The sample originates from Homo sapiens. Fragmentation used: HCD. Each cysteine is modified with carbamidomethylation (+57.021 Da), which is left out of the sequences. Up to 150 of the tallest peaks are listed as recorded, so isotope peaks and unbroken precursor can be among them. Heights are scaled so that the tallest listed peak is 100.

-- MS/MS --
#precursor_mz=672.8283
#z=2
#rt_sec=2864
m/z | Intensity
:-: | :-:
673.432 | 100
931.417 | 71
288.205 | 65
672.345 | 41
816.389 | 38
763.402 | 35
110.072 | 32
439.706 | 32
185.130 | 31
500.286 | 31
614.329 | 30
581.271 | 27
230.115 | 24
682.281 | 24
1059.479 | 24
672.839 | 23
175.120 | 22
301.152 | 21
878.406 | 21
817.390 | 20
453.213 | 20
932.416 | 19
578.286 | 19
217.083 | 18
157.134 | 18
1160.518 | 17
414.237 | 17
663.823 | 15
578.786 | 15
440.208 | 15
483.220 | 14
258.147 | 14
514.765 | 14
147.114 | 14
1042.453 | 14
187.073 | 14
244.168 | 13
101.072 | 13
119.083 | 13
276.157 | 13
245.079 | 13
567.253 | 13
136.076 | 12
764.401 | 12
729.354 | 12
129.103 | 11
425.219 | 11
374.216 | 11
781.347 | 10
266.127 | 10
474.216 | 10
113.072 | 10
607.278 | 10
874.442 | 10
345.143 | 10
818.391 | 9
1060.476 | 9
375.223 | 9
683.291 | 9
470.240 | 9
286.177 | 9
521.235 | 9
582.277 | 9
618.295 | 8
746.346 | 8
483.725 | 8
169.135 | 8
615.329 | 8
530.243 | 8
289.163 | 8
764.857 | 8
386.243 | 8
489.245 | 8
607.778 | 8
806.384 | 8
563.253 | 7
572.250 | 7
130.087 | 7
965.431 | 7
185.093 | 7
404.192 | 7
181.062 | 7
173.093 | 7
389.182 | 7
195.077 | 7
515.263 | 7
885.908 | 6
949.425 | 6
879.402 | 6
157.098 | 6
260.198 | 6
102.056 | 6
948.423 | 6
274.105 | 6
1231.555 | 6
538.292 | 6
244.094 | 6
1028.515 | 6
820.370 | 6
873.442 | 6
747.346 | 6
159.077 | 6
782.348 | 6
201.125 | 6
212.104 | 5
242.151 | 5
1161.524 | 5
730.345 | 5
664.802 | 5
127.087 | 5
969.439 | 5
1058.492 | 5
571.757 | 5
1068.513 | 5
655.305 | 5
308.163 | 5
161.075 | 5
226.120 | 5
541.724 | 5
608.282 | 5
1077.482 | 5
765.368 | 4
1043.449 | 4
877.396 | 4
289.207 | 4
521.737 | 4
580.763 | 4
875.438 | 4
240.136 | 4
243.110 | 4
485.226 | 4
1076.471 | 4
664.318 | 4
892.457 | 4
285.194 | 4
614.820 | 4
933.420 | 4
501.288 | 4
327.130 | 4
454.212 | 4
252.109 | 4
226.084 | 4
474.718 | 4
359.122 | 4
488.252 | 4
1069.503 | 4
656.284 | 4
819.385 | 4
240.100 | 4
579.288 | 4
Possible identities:
* LATQDSDNPDLR (0.99)
Formula: C54H89N17O23 | Theoretical neutral mass: 1343.6317 Da | Cleavages seen: 10 of 11 | Order not shown by the fragments: P9-D10
Annotation: y8+ (931.417); y2+ (288.205); y7+ (816.389); b2+ (185.130); y4+ (500.286); y5+ (614.329); y9+ (1059.479); y1+ (175.120); internal ATQ (301.152); y7+ iso1 (817.390); y8+ iso1 (932.416); a2+ (157.134); y10+ (1160.518); b4+ (414.237); prec-H2O++ (663.823); y9-NH3+ (1042.453); immonium Q (101.072); y6+ (729.354); y11-H2O++ (607.278); internal TQD (345.143); y7+ iso2 (818.391); y9+ iso1 (1060.476); b3+ (286.177); y9-H2O++ (521.235); y5+ iso1 (615.329); y9++ (530.243); a4+ (386.243); y11-H2O++ iso1 (607.778); y10-NH3++ (572.250); y11+ (1231.555); y10+ iso1 (1161.524); y10-H2O++ (571.757); y11-H2O++ iso2 (608.282); y9-NH3+ iso1 (1043.449); y2+ iso1 (289.207); y9-H2O++ iso1 (521.737); y10++ (580.763); y8+ iso2 (933.420); y4+ iso1 (501.288); internal DNP (327.130)